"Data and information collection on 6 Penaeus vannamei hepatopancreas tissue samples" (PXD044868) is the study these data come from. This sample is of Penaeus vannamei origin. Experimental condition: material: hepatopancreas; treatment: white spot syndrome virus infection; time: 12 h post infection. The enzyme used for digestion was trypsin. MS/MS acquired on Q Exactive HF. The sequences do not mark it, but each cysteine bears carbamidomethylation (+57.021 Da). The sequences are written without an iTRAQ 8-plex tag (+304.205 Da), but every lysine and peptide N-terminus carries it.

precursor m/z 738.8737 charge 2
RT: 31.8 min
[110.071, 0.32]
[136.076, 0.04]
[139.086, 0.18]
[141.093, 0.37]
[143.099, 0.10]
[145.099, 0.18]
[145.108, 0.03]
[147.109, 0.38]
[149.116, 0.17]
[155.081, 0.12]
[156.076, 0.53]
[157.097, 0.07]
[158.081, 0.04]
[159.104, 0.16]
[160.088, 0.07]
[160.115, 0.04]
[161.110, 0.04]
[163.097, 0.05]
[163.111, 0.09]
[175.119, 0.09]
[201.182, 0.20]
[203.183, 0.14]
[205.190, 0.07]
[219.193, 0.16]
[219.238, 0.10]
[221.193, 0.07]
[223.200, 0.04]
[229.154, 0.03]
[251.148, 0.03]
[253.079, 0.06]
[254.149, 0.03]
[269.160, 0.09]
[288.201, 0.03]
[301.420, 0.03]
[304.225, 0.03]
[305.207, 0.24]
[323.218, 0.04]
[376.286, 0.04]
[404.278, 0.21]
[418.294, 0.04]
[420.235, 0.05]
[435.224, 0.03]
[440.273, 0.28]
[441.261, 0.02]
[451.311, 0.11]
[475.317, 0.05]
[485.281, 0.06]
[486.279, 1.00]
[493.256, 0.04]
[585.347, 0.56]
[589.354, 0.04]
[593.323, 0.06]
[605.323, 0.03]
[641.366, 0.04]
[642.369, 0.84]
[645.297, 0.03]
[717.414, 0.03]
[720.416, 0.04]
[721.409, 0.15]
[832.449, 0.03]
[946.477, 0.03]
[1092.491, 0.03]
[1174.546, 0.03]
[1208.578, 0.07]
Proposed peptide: VANQDNFDLH
Est. probability: 99%
PTMs: only the fixed ones
Precursor mass error: +1.1 ppm
Bond coverage: 8 of 9
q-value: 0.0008
Observed mass: 1475.733 Da
Cleavage: one end was not made by the enzyme
Peak identities: {"y1 +H": 156.08, "y2 +L": 269.16, "y5 +NFD": 645.30, "b1 +V": 404.28, "b2 +A": 475.32, "b3 +N": 589.35, "b4 +Q": 717.41, "b5 +D": 832.45, "b6 +N": 946.48, "b8 +FD": 1208.58, "y2-H2O": 251.15, "a1": 376.29, "imm. H": 110.07}